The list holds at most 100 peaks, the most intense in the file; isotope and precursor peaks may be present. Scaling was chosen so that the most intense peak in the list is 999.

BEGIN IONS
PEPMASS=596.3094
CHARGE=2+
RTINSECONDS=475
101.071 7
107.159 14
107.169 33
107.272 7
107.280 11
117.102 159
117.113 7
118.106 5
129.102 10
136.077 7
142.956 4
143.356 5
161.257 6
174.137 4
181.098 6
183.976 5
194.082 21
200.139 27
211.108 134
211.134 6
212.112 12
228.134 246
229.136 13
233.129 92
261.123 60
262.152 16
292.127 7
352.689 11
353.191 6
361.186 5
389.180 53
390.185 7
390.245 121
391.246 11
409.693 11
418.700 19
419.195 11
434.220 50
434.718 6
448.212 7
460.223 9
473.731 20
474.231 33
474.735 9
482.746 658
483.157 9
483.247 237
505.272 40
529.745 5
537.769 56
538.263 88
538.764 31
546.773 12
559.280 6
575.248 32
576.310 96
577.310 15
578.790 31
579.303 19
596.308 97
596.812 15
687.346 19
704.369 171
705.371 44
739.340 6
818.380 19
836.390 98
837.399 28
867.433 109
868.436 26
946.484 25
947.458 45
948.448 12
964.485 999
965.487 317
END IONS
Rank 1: VQPYQADSRK
How sure: 0.99
Mods: none; Formula: C51H82N16O17; Calculated mass: 1190.6044 Da; Precursor error: -0.1 ppm; Explained intensity: 86%; Backbone bonds with an ion: 7 of 9; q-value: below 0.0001; Taxon: Akkermansia muciniphila; Neutral mass: 1190.604 Da; Residues the ladder does not order: S8-K10
Ions assigned:
101.071 imm Q
129.102 y1-H2O
136.077 imm Y
200.139 a2
211.108 b2-NH3
212.112 b2-NH3 13C
228.134 b2
229.136 b2 13C
233.129 internal-PY-CO
261.123 internal-PY
292.127 internal-YQ
352.689 y6++
353.191 y6++ 13C
389.180 internal-QPY
390.185 internal-QPY 13C
390.245 y3
391.246 y3 13C
434.220 y7++
434.718 y7++ 13C
474.231 y8-NH3++
474.735 y8-NH3++ 13C
482.746 y8++
483.247 y8++ 13C
505.272 y4
537.769 y9-H2O++
538.263 y9-NH3++
538.764 y9-NH3++ 13C
546.773 y9++
559.280 y5-NH3
575.248 internal-PYQAD
576.310 y5
577.310 y5 13C
596.308 p++
596.812 p++ 13C
687.346 b6
704.369 y6
705.371 y6 13C
867.433 y7
868.436 y7 13C
947.458 y8-NH3
964.485 y8
965.487 y8 13C

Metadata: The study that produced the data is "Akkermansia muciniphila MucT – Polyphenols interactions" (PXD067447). Material from Akkermansia muciniphila ATCC BAA-835 was analysed. Experimental condition: strain: MucT (ATCC BAA-835); material: cells; medium: basal medium; treatment: vehicle control; time: 12 h. Enzyme: trypsin. Instrument used: Orbitrap Exploris 480. Fragmentation used: HCD.